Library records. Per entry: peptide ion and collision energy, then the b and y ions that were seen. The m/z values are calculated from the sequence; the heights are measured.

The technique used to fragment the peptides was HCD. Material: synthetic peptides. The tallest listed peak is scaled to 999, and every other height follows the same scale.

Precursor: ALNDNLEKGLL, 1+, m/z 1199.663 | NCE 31
```
ion at 185.128, 110 "b2"
ion at 414.198, 240 "b4"
ion at 430.302, 999 "y4"
ion at 528.241, 390 "b5"
ion at 559.345, 380 "y5"
ion at 641.325, 559 "b6"
ion at 770.368, 170 "b7"
ion at 955.484, 749 "b9"
ion at 1068.568, 949 "b10"
```

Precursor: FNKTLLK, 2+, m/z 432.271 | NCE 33
```
ion at 147.113, 999 "y1"
ion at 260.197, 143 "y2"
ion at 474.329, 285 "y4"
ion at 602.424, 285 "y5"
ion at 716.466, 428 "y6"
```

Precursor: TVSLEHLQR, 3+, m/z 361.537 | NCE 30
```
ion at 175.119, 340 "y1"
ion at 201.123, 539 "b2"
ion at 277.164, 649 "y4^2+"
ion at 303.178, 370 "y2"
ion at 341.685, 220 "y5^2+"
ion at 398.227, 230 "y6^2+"
ion at 416.262, 729 "y3"
ion at 441.743, 669 "y7^2+"
ion at 491.277, 40 "y8^2+"
ion at 553.320, 899 "y4"
ion at 682.363, 999 "y5"
ion at 795.447, 90 "y6"
ion at 882.479, 60 "y7"
```

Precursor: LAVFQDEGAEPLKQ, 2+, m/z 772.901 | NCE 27
```
ion at 147.076, 220 "y1"
ion at 185.128, 759 "b2"
ion at 275.171, 410 "y2"
ion at 284.197, 559 "b3"
ion at 388.255, 40 "y3"
ion at 431.265, 90 "b4"
ion at 485.308, 999 "y4"
ion at 557.772, 60 "y10^2+"
ion at 559.324, 60 "b5"
ion at 614.351, 110 "y5"
ion at 631.307, 180 "y11^2+"
ion at 674.351, 50 "b6"
ion at 680.841, 70 "y12^2+"
ion at 685.388, 40 "y6"
ion at 716.359, 10 "y13^2+"
ion at 742.409, 190 "y7"
ion at 803.393, 40 "b7"
ion at 860.415, 20 "b8"
ion at 871.452, 140 "y8"
ion at 931.452, 50 "b9"
ion at 986.479, 400 "y9"
ion at 1060.495, 140 "b10"
ion at 1114.537, 280 "y10"
ion at 1157.547, 20 "b11"
ion at 1261.606, 470 "y11"
ion at 1270.631, 50 "b12"
ion at 1360.674, 120 "y12"
ion at 1431.711, 30 "y13"
```

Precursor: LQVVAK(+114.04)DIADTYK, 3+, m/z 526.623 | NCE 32
```
ion at 147.113, 160 "y1"
ion at 242.150, 999 "b2"
ion at 310.176, 270 "y2"
ion at 341.218, 270 "b3"
ion at 411.224, 270 "y3"
ion at 434.748, 10 "b7^2+"
ion at 440.287, 50 "b4"
ion at 511.324, 40 "b5"
ion at 526.251, 250 "y4"
ion at 534.272, 200 "y8^2+"
ion at 569.791, 360 "y9^2+"
ion at 597.288, 659 "y5"
ion at 619.325, 140 "y10^2+"
ion at 668.859, 80 "y11^2+"
ion at 710.372, 250 "y6"
ion at 732.888, 10 "y12^2+"
ion at 753.462, 10 "b6"
ion at 825.399, 509 "y7"
ion at 868.489, 20 "b7"
ion at 1067.537, 110 "y8"
ion at 1138.574, 220 "y9"
ion at 1237.642, 40 "y10"
```

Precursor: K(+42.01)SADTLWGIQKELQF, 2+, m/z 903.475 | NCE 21
```
ion at 258.145, 40 "b2"
ion at 294.145, 290 "y2"
ion at 329.182, 30 "b3"
ion at 407.229, 60 "y3"
ion at 444.209, 70 "b4"
ion at 536.271, 10 "y4"
ion at 545.257, 30 "b5"
ion at 658.341, 100 "b6"
ion at 664.366, 80 "y5"
ion at 700.364, 100 "b12^2+"
ion at 756.906, 180 "b13^2+"
ion at 792.425, 140 "y6"
ion at 820.936, 999 "b14^2+"
ion at 844.420, 140 "b7"
ion at 901.441, 40 "b8"
ion at 905.509, 40 "y7"
ion at 962.531, 280 "y8"
ion at 1014.525, 100 "b9"
ion at 1142.584, 80 "b10"
ion at 1148.610, 210 "y9"
ion at 1261.694, 50 "y10"
ion at 1270.679, 20 "b11"
ion at 1362.742, 50 "y11"
ion at 1399.722, 100 "b12"
ion at 1477.769, 30 "y12"
ion at 1512.806, 340 "b13"
ion at 1548.806, 40 "y13"
ion at 1635.838, 10 "y14"
```

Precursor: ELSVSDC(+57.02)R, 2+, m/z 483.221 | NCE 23
```
ion at 243.134, 160 "b2"
ion at 318.642, 50 "y5^2+"
ion at 330.166, 40 "b3"
ion at 335.150, 130 "y2"
ion at 362.158, 130 "y6^2+"
ion at 418.700, 20 "y7^2+"
ion at 450.177, 140 "y3"
ion at 537.209, 999 "y4"
ion at 636.277, 170 "y5"
ion at 723.309, 559 "y6"
```

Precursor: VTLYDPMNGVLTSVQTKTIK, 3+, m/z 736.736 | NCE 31
```
ion at 147.113, 100 "y1"
ion at 201.123, 340 "b2"
ion at 260.197, 40 "y2"
ion at 314.207, 30 "b3"
ion at 361.245, 100 "y3"
ion at 489.340, 40 "y4"
ion at 559.843, 20 "y10^2+"
ion at 590.387, 70 "y5"
ion at 592.298, 40 "b5"
ion at 694.909, 80 "y13^2+"
ion at 718.446, 100 "y6"
ion at 760.429, 30 "y14^2+"
ion at 808.956, 999 "y15^2+"
ion at 817.514, 60 "y7"
ion at 866.469, 300 "y16^2+"
ion at 904.546, 140 "y8"
ion at 948.001, 210 "y17^2+"
ion at 991.455, 40 "b9"
ion at 1004.543, 120 "y18^2+"
ion at 1005.594, 330 "y9"
ion at 1055.067, 30 "y19^2+"
ion at 1118.678, 310 "y10"
ion at 1217.746, 50 "y11"
ion at 1274.768, 110 "y12"
ion at 1388.811, 70 "y13"
```

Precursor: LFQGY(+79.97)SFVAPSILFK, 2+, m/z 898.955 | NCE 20
```
ion at 147.113, 50 "y1"
ion at 261.160, 110 "b2"
ion at 294.181, 120 "y2"
ion at 389.218, 270 "b3"
ion at 407.265, 180 "y3"
ion at 446.240, 50 "b4"
ion at 520.349, 10 "y4"
ion at 607.381, 10 "y5"
ion at 689.269, 230 "b5"
ion at 704.434, 959 "y6"
ion at 768.879, 999 "y13^2+"
ion at 775.471, 979 "y7"
ion at 776.302, 60 "b6"
ion at 842.413, 140 "y14^2+"
ion at 874.540, 250 "y8"
ion at 923.370, 140 "b7"
ion at 1021.608, 130 "y9"
ion at 1022.438, 579 "b8"
ion at 1093.475, 519 "b9"
ion at 1108.640, 260 "y10"
ion at 1190.528, 20 "b10"
ion at 1277.560, 10 "b11"
ion at 1351.670, 100 "y11"
ion at 1390.644, 60 "b12"
ion at 1408.691, 460 "y12"
ion at 1503.728, 60 "b13"
ion at 1650.797, 10 "b14"
```

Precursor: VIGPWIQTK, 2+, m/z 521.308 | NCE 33
```
ion at 147.113, 80 "y1"
ion at 213.160, 210 "b2"
ion at 248.160, 70 "y2"
ion at 270.181, 50 "b3"
ion at 338.195, 20 "y5^2+"
ion at 376.219, 180 "y3"
ion at 386.721, 330 "y6^2+"
ion at 415.232, 120 "y7^2+"
ion at 489.303, 250 "y4"
ion at 675.382, 240 "y5"
ion at 772.435, 160 "y6"
ion at 829.457, 999 "y7"
ion at 942.541, 80 "y8"
```

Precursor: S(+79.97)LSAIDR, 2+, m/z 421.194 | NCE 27
```
ion at 175.119, 360 "y1"
ion at 281.090, 90 "b2"
ion at 281.153, 20 "y5^2+"
ion at 290.146, 200 "y2"
ion at 368.122, 30 "b3"
ion at 403.230, 769 "y3"
ion at 474.267, 480 "y4"
ion at 561.299, 999 "y5"
ion at 674.383, 40 "y6"
```

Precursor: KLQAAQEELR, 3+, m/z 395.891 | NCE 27
```
ion at 175.119, 320 "y1"
ion at 185.626, 20 "b3^2+"
ion at 221.145, 40 "b4^2+"
ion at 242.186, 60 "b2"
ion at 256.663, 50 "b5^2+"
ion at 288.203, 509 "y2"
ion at 337.677, 30 "y5^2+"
ion at 370.245, 280 "b3"
ion at 417.246, 480 "y3"
ion at 441.282, 889 "b4"
ion at 512.319, 500 "b5"
ion at 546.288, 999 "y4"
ion at 640.378, 50 "b6"
ion at 674.347, 350 "y5"
ion at 745.384, 20 "y6"
ion at 769.420, 30 "b7"
```

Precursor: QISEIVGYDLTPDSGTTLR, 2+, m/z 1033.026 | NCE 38
```
ion at 175.119, 220 "y1"
ion at 242.150, 290 "b2"
ion at 288.203, 60 "y2"
ion at 329.182, 70 "b3"
ion at 389.251, 20 "y3"
ion at 458.225, 210 "b4"
ion at 490.298, 20 "y4"
ion at 547.320, 90 "y5"
ion at 571.309, 60 "b5"
ion at 634.352, 999 "y6"
ion at 749.379, 40 "y7"
ion at 804.417, 10 "y15^2+"
ion at 846.432, 549 "y8"
ion at 947.479, 200 "y9"
ion at 1060.563, 500 "y10"
ion at 1175.590, 260 "y11"
ion at 1338.654, 120 "y12"
ion at 1395.675, 460 "y13"
ion at 1494.743, 200 "y14"
ion at 1607.828, 40 "y15"
```